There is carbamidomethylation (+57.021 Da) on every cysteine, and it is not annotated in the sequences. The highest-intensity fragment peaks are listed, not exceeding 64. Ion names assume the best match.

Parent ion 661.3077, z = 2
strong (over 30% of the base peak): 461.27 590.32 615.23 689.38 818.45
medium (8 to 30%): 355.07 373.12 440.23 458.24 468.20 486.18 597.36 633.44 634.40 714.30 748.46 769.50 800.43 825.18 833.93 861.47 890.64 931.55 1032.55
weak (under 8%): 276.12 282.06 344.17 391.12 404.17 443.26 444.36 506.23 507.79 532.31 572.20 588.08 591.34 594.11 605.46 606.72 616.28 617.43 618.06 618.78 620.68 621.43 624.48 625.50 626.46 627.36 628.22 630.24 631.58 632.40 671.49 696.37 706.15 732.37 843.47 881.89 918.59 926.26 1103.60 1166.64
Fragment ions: 276.12: y2, 404.17: y3, 461.27: y4, 590.32: y5, 689.38: y6, 818.45: y7, 931.55: y8, 1032.55: y9, 391.12: b3, 732.37: b6, 861.47: b7, 443.26: y4-18, 800.43: y7-18, 373.12: b3-18, 486.18: b4-18, 615.23: b5-18, 714.30: b6-18, 843.47: b7-18, 591.34: y5 isotope, 616.28: b5-18 isotope
Candidate peptides:
#1 ECTLEVEGQTR, 99%
Theoretical neutral mass: 1320.5980 Da
Precursor error: +2.2 ppm
Intensity explained: 64%
Backbone bonds with an ion: 8 of 10
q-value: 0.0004
Neutral mass: 1320.601 Da
Order not shown by the fragments: E1-C2, T10-R11

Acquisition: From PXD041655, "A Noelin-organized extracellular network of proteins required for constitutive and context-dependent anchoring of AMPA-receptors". The study's record names Mus musculus and Rattus norvegicus. Experimental condition: method: Orbitrap Elite, nanoLC-MS/MS, CID top-10, positive; genotype: Noelin-1 knockout; treatment: affinity purification with anti-Noelin-1 antibody (commercial). Enzyme: trypsin. Peptides were fragmented with CID. Fragment tolerance: 0.5 m/z.